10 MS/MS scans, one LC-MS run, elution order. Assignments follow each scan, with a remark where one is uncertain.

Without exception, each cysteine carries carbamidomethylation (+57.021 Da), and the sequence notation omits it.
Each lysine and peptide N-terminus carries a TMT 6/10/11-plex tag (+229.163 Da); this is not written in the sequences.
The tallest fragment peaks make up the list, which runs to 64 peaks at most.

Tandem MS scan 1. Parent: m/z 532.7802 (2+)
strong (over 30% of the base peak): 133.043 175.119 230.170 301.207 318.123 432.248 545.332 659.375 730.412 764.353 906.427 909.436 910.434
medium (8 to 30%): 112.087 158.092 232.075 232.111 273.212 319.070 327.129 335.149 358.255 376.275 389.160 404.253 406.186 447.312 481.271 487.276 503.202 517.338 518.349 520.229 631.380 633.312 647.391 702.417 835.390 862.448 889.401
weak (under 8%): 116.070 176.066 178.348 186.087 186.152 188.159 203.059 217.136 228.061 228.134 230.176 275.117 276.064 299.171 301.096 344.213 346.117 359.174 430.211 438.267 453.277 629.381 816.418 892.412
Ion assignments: y1 +R at 175.12; y2 +C at 335.15; y3 +A at 406.19; y4 +N at 520.23; y5 +I at 633.31; y6 +M at 764.35; b1 +A at 301.21; b2 +M at 432.25; b3 +I at 545.33; b4 +N at 659.38; b5 +A at 730.41; y1-NH3 at 158.09; y2-NH3 at 318.12; y3-NH3 at 389.16; y4-NH3 at 503.20; a1 at 273.21; a2 at 404.25; a3 at 517.34; a4 at 631.38; a5 at 702.42; internal NA at 186.09; internal IN at 228.13; internal AC at 232.08; internal INA at 299.17; internal NAC at 346.12; internal MIN at 359.17; internal MINA at 430.21; R-NH3 immonium at 112.09; C(cam) immonium at 133.04; intact tag at 230.17
Candidate: AMINACR (high)

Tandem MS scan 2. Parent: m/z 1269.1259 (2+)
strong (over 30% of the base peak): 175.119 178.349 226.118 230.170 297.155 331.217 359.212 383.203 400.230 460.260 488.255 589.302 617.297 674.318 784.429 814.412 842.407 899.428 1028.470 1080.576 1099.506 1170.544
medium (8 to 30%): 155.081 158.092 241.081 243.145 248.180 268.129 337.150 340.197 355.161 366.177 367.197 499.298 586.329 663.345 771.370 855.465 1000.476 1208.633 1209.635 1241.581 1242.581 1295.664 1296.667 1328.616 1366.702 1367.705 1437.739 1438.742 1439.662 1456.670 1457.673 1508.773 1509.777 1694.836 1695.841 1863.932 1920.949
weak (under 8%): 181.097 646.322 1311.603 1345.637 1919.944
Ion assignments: y1 +R at 175.12; y4 +PGA at 400.23; y5 +V at 499.30; y6 +S at 586.33; y8 +PT at 784.43; y9 +A at 855.47; y11 +PQ at 1080.58; y12 +Q at 1208.63; y13 +S at 1295.66; y14 +A at 1366.70; y15 +A at 1437.74; y16 +A at 1508.77; y18 +GE at 1694.84; y21 +GPA at 1919.94; b1 +E at 359.21; b2 +E at 488.26; b3 +E at 617.30; b4 +G at 674.32; b5 +P at 771.37; b6 +A at 842.41; b7 +G at 899.43; b8 +E at 1028.47; b9 +A at 1099.51; b10 +A at 1170.54; b11 +A at 1241.58; b12 +S at 1328.62; b13 +Q at 1456.67; y1-NH3 at 158.09; y4-NH3 at 383.20; a1 at 331.22; a2 at 460.26; a3 at 589.30; a4 at 646.32; a6 at 814.41; a8 at 1000.48; internal GP at 155.08; internal QP at 226.12; internal PQA at 297.16; internal EGPA at 355.16; intact tag at 230.17; y12 isotope at 1209.64; b11 isotope at 1242.58; y13 isotope at 1296.67; y14 isotope at 1367.71; y15 isotope at 1438.74; b13 isotope at 1457.67; y16 isotope at 1509.78; y18 isotope at 1695.84; y21 isotope at 1920.95
Candidate: EEEGPAGEAAASQPQAPTSVPGAR isolated at M+1 (high)

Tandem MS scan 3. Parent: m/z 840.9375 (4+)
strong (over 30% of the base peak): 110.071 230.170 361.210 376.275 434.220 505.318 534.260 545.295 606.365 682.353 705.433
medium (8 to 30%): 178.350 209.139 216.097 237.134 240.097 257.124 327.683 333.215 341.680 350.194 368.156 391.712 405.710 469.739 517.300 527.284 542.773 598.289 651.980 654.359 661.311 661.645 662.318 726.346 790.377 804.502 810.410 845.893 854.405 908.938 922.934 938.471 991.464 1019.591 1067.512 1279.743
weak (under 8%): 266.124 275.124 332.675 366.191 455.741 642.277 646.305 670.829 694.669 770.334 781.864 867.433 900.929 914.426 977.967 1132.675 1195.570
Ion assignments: y1 +K at 376.28; y2 +E at 505.32; y3 +T at 606.37; y4 +V at 705.43; y5 +V at 804.50; y7 +SQ at 1019.59; y8 +I at 1132.68; y9 +F at 1279.74; b1 +M at 361.21; b3 +PS at 545.30; b4 +H at 682.35; b4++ at 341.68; b5 +Q at 810.41; b5++ at 405.71; b6 +G at 867.43; b6++ at 434.22; b7 +A at 938.47; b7++ at 469.74; b8 +E at 1067.51; b8++ at 534.26; b9 +Q at 1195.57; b9++ at 598.29; b10++ +Q at 662.32; b11++ +Q at 726.35; b12++ +Q at 790.38; b13++ +Q at 854.41; b14++ +H at 922.93; b15++ +H at 991.46; b15+++ at 661.31; b3-H2O at 527.28; b4-H2O++ at 332.68; b12-NH3++ at 781.86; b13-NH3++ at 845.89; b14-NH3++ at 914.43; a1 at 333.22; a3 at 517.30; a4 at 654.36; internal HV-CO at 209.14; internal SQ at 216.10; internal HV at 237.13; internal QQ at 257.12; internal HQ at 266.12; internal HH at 275.12; H immonium at 110.07; intact tag at 230.17; b15+++ isotope at 661.65
Candidate: MPSHQGAEQQQQQHHVFISQVVTEK isolated at M+1 (high)

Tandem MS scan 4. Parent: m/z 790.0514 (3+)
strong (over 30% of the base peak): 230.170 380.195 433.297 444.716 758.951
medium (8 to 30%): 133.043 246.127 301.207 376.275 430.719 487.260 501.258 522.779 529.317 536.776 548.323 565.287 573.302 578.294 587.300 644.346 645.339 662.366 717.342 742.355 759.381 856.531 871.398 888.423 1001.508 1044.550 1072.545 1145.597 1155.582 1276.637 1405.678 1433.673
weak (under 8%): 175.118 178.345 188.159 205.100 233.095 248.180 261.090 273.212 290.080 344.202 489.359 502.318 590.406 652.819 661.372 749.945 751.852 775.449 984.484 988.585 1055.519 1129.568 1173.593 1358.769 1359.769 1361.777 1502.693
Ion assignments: y1 +K at 376.28; y2 +G at 433.30; y3 +N(deam) at 548.32; y4 +N at 662.37; y5 +I at 775.45; b4 at 759.38; b4++ at 380.20; b5 +E at 888.42; b5++ at 444.72; b6 +I at 1001.51; b6++ at 501.26; b7 +A at 1072.55; b7++ at 536.78; b8 +T at 1173.59; b8++ at 587.30; b9++ +M at 652.82; b10 +E at 1433.67; b10++ at 717.34; y4-NH3 at 645.34; b4-NH3 at 742.36; b5-NH3 at 871.40; b6-NH3 at 984.48; b7-NH3 at 1055.52; b8-H2O at 1155.58; b8-H2O++ at 578.29; a7 at 1044.55; a8 at 1145.60; a10 at 1405.68; internal TM-CO at 205.10; internal TM at 233.10; internal ME at 261.09; internal EC at 290.08; C(cam) immonium at 133.04; intact tag at 230.17
Candidate: EREDEIATMECINN(deam)GK (high)

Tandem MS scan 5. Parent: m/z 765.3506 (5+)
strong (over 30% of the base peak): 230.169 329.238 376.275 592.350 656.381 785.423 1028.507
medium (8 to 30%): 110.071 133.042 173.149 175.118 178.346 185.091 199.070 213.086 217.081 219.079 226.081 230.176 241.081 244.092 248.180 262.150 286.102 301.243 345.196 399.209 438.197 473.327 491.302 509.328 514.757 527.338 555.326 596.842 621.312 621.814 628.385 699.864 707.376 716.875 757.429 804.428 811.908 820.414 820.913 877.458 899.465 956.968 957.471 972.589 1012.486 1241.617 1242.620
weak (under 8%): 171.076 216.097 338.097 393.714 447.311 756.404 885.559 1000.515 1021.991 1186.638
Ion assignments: y1 +K at 376.28; y2 +D at 491.30; y3 +T at 592.35; y4 +D at 707.38; y5 +P at 804.43; y9 at 1241.62; y9++ at 621.31; y12++ +NQR at 820.41; y14++ +CL at 956.97; b1 +V at 329.24; b3 +PT at 527.34; b4 +E at 656.38; b5 +E at 785.42; b6 +N at 899.47; b7 +E at 1028.51; y5-H2O++ at 393.71; y12-NH3++ at 811.91; y15-H2O++ at 1012.49; b3-H2O at 509.33; a1 at 301.24; a4 at 628.39; a5 at 757.43; a7 at 1000.52; internal PD-CO at 185.09; internal SE-H2O at 199.07; internal PD at 213.09; internal EN-CO at 216.10; internal SE at 217.08; internal MS at 219.08; internal EN-H2O at 226.08; internal EN at 244.09; internal NQR at 399.21; internal PPEN at 438.20; C(cam) immonium at 133.04; intact tag at 230.17; y9++ isotope at 621.81; y12++ isotope at 820.91; y14++ isotope at 957.47; y9 isotope at 1242.62
Candidate: VPTEENEMSSEADMECLNQRPPENPDTDK isolated at M+2 (low) or VPTEENEMSSEADMECLN(deam)QRPPENPDTDK isolated at M+1 (very low) or VPTEENEMSSEADMECLNQ(deam)RPPENPDTDK isolated at M+1 (very low) or VPTEENEMSSEADMECLNQRPPEN(deam)PDTDK isolated at M+1 (very low)

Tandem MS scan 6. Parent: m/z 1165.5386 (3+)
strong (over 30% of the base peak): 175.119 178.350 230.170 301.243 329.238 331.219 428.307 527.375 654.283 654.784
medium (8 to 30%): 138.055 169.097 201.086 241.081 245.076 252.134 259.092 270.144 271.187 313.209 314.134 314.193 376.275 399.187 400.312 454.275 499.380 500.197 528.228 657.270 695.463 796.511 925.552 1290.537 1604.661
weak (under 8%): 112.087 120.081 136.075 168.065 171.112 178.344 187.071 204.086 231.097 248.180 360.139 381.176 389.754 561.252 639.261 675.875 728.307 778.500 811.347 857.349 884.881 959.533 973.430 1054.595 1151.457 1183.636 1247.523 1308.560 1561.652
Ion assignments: y1 +R at 175.12; y2 +R at 331.22; y9++ at 561.25; y11++ +GE at 654.28; b1 +V at 329.24; b2 +V at 428.31; b3 +V at 527.38; b5 +PA at 695.46; b6 +T at 796.51; b7 +E at 925.55; b8 +E at 1054.60; b9 +E at 1183.64; y2-H2O at 313.21; y2-NH3 at 314.19; y8-NH3 at 973.43; y11-NH3 at 1290.54; b6-H2O at 778.50; a1 at 301.24; a2 at 400.31; a3 at 499.38; internal PA at 169.10; internal GE at 187.07; internal EA at 201.09; internal TE at 231.10; internal EE-H2O at 241.08; internal DE at 245.08; internal PAT-H2O at 252.13; internal EE at 259.09; internal PAT at 270.14; internal PTD at 314.13; internal TEE at 360.14; internal PATE at 399.19; internal PTDGE at 500.20; internal PATEE at 528.23; internal PATEEE at 657.27; R-NH3 immonium at 112.09; F immonium at 120.08; intact tag at 230.17; y11++ isotope at 654.78
Candidate: VVVPATEEEAEVDEFPTDGEMSAQEEDRR isolated at M+1 (fairly high)

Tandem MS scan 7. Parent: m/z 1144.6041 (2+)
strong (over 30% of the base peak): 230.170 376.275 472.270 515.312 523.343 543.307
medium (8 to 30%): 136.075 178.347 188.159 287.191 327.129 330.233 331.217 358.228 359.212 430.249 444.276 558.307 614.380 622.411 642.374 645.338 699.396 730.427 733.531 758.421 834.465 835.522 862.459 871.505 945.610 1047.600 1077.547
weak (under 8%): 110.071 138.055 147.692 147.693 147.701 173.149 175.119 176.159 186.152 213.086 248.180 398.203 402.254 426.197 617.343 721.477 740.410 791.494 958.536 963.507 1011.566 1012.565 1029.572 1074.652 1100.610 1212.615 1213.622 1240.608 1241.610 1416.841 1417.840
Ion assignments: y1 +K at 376.28; y2 +F at 523.34; y3 +V at 622.41; y4 +V at 721.48; y5 +N at 835.52; y7 +PD at 1047.60; b1 +G at 287.19; b2 +A at 358.23; b3 +N at 472.27; b4 +A at 543.31; b5 +V at 642.37; b6 +G at 699.40; b7 +Y at 862.46; b8 +T at 963.51; b9 +N at 1077.55; b10 +Y at 1240.61; a2 at 330.23; a3 at 444.28; a4 at 515.31; a5 at 614.38; a7 at 834.47; a10 at 1212.62; internal PD at 213.09; internal PDN at 327.13; internal PDNV at 426.20; Y immonium at 136.08; intact tag at 230.17; a10 isotope at 1213.62; b10 isotope at 1241.61
Candidate: GANAVGYTNYPDNVVFK isolated at M+1 (fairly high)

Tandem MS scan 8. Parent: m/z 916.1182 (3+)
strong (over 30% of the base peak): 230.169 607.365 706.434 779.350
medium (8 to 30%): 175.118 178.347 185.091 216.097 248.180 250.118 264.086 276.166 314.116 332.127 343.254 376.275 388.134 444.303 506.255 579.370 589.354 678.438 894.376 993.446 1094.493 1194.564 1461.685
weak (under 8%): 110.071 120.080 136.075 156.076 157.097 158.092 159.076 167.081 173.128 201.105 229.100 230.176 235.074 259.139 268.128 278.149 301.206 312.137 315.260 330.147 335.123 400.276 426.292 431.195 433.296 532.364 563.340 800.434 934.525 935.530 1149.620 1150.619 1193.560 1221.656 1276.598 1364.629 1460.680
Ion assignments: y1 +R at 175.12; y2 +T at 276.17; y4 +TE at 506.26; y7 +GTD at 779.35; y8 +D at 894.38; y9 +V at 993.45; y10 +T at 1094.49; y11 +V at 1193.56; b1 +I at 343.25; b2 +T at 444.30; b3 +Y at 607.37; b4 +V at 706.43; b6 +PM at 934.53; b9 +TGG at 1149.62; y1-NH3 at 158.09; y2-NH3 at 259.14; y12-CH4SO at 1276.60; y14-CH4SO at 1460.68; b2-H2O at 426.29; b3-H2O at 589.35; a1 at 315.26; a3 at 579.37; a4 at 678.44; internal PS-CO at 157.10; internal TG at 159.08; internal PS-H2O at 167.08; internal PS at 185.09; internal PM-CO at 201.11; internal TGG at 216.10; internal PM at 229.10; internal SM(ox) at 235.07; internal PMT-H2O at 312.14; internal PSM(ox)-H2O at 314.12; internal PMT at 330.15; internal PSM(ox) at 332.13; internal PSM(ox)V at 431.20; Y immonium at 136.08; intact tag at 230.17; b6 isotope at 935.53; b9 isotope at 1150.62; y11 isotope at 1194.56; y14-CH4SO isotope at 1461.69
Candidate: ITYVPMTGGAPSM(ox)VTVDGTDTETR isolated at M+2 (fairly high) or ITYVPMTGGAP(ox)SMVTVDGTDTETR isolated at M+2 (very low)

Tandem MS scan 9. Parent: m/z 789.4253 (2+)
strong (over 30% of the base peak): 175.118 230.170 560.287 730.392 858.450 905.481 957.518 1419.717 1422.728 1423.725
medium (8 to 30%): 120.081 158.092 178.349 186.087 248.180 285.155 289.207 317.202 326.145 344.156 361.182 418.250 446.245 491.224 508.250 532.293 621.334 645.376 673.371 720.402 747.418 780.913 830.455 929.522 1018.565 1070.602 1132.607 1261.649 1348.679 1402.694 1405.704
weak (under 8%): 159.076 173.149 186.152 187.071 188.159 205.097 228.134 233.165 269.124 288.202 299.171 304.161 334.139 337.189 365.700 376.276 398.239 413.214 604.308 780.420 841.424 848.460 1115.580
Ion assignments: y1 +R at 175.12; y2 +E at 304.16; y3 +G at 361.18; y4 +F at 508.25; y5 +L at 621.33; y6 +V at 720.40; y7 +Q at 848.46; y8 +G at 905.48; y9 +L at 1018.57; y10 +N at 1132.61; y11 +E at 1261.65; b1 +S at 317.20; b2 +E at 446.25; b3 +N at 560.29; b4 +L at 673.37; b5 +G at 730.39; b6 +Q at 858.45; b7 +V at 957.52; b8 +L at 1070.60; y1-NH3 at 158.09; y3-NH3 at 344.16; y4-NH3 at 491.22; y5-NH3 at 604.31; y7-H2O at 830.46; y10-NH3 at 1115.58; b6-NH3 at 841.42; a1 at 289.21; a2 at 418.25; a3 at 532.29; a4 at 645.38; a7 at 929.52; p-H2O++ at 780.42; p-NH3++ at 780.91; internal GE-CO at 159.08; internal GQ at 186.09; internal GE at 187.07; internal FG at 205.10; internal NL at 228.13; internal NLG at 285.16; internal LGQ at 299.17; internal FGE at 334.14; internal LGQV at 398.24; internal NLGQ at 413.21; F immonium at 120.08; intact tag at 230.17
Candidate: SENLGQVLFGER (high)

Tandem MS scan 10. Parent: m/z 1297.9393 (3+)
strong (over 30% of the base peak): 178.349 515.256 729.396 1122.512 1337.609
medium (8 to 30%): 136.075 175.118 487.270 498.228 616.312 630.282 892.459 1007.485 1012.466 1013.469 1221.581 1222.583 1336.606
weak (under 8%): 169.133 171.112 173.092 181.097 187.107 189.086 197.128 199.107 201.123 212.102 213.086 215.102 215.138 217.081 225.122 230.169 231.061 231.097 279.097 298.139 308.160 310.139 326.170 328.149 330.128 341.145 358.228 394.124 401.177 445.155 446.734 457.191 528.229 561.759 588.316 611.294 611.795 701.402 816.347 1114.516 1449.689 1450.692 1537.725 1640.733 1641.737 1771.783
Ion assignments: y1 +R at 175.12; y4 +PNE at 515.26; y5 +D at 630.28; y7 +AD at 816.35; y9 +PV at 1012.47; y15 at 1640.73; b1 +Q at 358.23; b2 +E at 487.27; b3 +E at 616.31; b4 +L at 729.40; b5 +Y at 892.46; b6 +D at 1007.49; b7 +D at 1122.51; b8 +V at 1221.58; b9 +D at 1336.61; b10 +L at 1449.69; y3-NH3 at 401.18; y4-NH3 at 498.23; a3 at 588.32; a4 at 701.40; internal PV-CO at 169.13; internal AV at 171.11; internal TA at 173.09; internal PT-H2O at 181.10; internal DV-CO at 187.11; internal SE-CO at 189.09; internal PV at 197.13; internal PT at 199.11; internal LS at 201.12; internal PN at 212.10; internal DP at 213.09; internal DV at 215.10; internal LT at 215.14; internal SE at 217.08; internal DD at 231.06; internal TE at 231.10; internal YD at 279.10; internal VEP-H2O at 308.16; internal EPT-H2O at 310.14; internal VEP at 326.17; internal EPT at 328.15; internal DDV at 330.13; internal PNE at 341.15; internal YDD at 394.12; internal DDVD at 445.16; internal EPTE at 457.19; internal PTEEA at 528.23; Y immonium at 136.08; intact tag at 230.17; y9 isotope at 1013.47; b8 isotope at 1222.58; b9 isotope at 1337.61; b10 isotope at 1450.69; y15 isotope at 1641.74
Candidate: QEELYDDVDLSELTAAVEPTEEATPVADDPNER isolated at M+2 (high)

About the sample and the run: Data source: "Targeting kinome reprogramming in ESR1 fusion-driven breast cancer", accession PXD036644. The study's record names Homo sapiens and Mus musculus. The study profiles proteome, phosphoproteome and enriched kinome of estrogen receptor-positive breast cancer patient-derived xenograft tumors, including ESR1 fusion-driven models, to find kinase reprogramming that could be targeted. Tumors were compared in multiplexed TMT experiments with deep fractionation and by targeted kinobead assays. Conditions of this sample: material: patient-derived xenograft tumor; clinical group: ER-positive breast cancer; fraction: 04. Digest: trypsin. Spectra were recorded on LTQ Orbitrap using HCD fragmentation.